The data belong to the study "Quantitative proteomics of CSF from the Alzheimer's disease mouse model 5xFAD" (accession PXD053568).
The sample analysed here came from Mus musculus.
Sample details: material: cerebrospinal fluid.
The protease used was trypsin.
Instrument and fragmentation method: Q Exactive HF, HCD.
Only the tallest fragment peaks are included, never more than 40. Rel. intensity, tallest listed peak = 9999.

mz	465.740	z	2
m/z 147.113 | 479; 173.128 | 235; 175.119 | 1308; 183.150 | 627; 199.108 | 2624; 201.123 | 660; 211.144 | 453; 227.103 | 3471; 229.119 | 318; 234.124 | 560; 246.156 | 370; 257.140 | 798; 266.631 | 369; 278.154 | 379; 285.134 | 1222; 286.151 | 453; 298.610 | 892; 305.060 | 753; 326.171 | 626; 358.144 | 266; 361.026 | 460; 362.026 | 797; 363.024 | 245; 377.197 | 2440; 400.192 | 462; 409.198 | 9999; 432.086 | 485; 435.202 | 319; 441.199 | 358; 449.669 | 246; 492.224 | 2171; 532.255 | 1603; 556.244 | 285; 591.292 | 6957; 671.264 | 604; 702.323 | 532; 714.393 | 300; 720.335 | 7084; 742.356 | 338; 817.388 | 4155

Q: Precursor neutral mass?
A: The expression (m/z − 1.00728) × 2 evaluates to 929.465 Da.

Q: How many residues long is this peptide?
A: Number of residues: 8.

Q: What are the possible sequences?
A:
#1 IPEVDMAR: firm

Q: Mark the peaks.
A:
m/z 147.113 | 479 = none; 173.128 | 235 = none; 175.119 | 1308 = y1; 183.150 | 627 = a2; 199.108 | 2624 = int(PE-CO); 201.123 | 660 = int(EV-CO); 211.144 | 453 = b2; 227.103 | 3471 = int(PE); 229.119 | 318 = int(EV); 234.124 | 560 = none; 246.156 | 370 = y2; 257.140 | 798 = none; 266.631 | 369 = none; 278.154 | 379 = none; 285.134 | 1222 = none; 286.151 | 453 = none; 298.610 | 892 = none; 305.060 | 753 = none; 326.171 | 626 = int(PEV); 358.144 | 266 = none; 361.026 | 460 = none; 362.026 | 797 = none; 363.024 | 245 = none; 377.197 | 2440 = y3; 400.192 | 462 = y7-H2O^2+; 409.198 | 9999 = y7^2+; 432.086 | 485 = none; 435.202 | 319 = none; 441.199 | 358 = int(PEVD); 449.669 | 246 = none; 492.224 | 2171 = y4; 532.255 | 1603 = none; 556.244 | 285 = none; 591.292 | 6957 = y5; 671.264 | 604 = none; 702.323 | 532 = y6-H2O; 714.393 | 300 = none; 720.335 | 7084 = y6; 742.356 | 338 = none; 817.388 | 4155 = y7